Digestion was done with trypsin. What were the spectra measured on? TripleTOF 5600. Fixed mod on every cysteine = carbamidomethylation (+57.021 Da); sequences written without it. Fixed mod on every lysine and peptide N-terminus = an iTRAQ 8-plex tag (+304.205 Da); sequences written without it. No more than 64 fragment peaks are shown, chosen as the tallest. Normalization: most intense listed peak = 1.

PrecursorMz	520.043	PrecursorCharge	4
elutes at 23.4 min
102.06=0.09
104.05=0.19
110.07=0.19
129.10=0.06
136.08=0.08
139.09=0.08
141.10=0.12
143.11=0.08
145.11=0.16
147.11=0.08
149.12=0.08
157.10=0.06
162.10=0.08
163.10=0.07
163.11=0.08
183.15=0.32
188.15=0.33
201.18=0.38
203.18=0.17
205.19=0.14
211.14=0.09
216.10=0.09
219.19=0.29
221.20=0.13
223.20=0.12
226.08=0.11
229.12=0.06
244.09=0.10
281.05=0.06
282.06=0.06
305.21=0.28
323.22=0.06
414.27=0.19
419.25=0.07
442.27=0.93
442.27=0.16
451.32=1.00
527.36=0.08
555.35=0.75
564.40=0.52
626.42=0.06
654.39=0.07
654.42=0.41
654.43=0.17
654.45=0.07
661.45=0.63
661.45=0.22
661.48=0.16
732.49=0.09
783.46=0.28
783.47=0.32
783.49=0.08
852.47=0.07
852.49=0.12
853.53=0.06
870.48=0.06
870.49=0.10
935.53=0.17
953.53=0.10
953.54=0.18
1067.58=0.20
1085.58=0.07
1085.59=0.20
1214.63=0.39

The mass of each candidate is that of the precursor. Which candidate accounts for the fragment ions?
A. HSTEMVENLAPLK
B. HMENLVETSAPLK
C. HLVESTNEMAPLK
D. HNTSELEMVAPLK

C

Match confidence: 99%
Fragment annotation: 102.06: imm(E) | 104.05: imm(M) | 110.07: imm(H) | 183.15: int. PL-CO | 211.14: int. PL | 216.10: int. TN | 226.08: int. NE-H2O | 229.12: int. VE | 244.09: int. NE | 305.21: intact tag | 414.27: a1 | 442.27: b1 | 451.32: y1 | 527.36: a2 | 555.35: b2 | 564.40: y2 | 626.42: a3 | 654.43: b3 | 661.45: y3 | 732.49: y4 | 783.47: b4 | 852.49: b5-H2O | 870.49: b5 | 953.54: b6-H2O | 1067.58: b7-H2O | 1085.59: b7 | 1214.63: b8